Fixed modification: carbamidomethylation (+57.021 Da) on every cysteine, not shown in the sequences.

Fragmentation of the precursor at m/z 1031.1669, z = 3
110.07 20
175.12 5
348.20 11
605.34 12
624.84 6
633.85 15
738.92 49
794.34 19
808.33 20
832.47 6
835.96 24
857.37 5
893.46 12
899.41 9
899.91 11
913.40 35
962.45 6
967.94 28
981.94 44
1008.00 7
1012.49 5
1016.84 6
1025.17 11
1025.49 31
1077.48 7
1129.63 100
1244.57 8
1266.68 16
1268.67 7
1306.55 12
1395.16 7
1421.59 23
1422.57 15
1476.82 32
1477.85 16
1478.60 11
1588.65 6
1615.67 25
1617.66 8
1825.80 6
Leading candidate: RFPFIGEDDNDDGHPLHPSLNIPYGIR, very likely
Elemental formula: C139H203N39O42
Precursor mass error: -5.1 ppm
Matched intensity: 78%
Backbone bonds with an ion: 11 of 26
Protein's organism: Homo sapiens
Stretches of unproven order: R1-D8, N10-D11, P15-L16, P18-L20, N21-I22, P23-I26
Matched peaks: 110.07 -> immonium H, 175.12 -> y1, 348.20 -> HPL internal, 605.34 -> y5, 624.84 -> y11-18^2, 633.85 -> y11^2, 738.92 -> y13^2, 808.33 -> b14^2, 832.47 -> y7, 835.96 -> y15^2, 893.46 -> y16^2, 913.40 -> b16^2, 962.45 -> b8, 981.94 -> b17^2, 1008.00 -> y18^2, 1025.17 -> p-18^3, 1025.49 -> p-17^3, 1077.48 -> b9, 1129.63 -> y10, 1266.68 -> y11, 1306.55 -> b11, 1421.59 -> b12, 1476.82 -> y13, 1478.60 -> b13, 1615.67 -> b14, 1825.80 -> b16

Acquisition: The analysed material came from Homo sapiens. Proteins were proteolysed with trypsin. For these spectra the fragmentation method was HCD.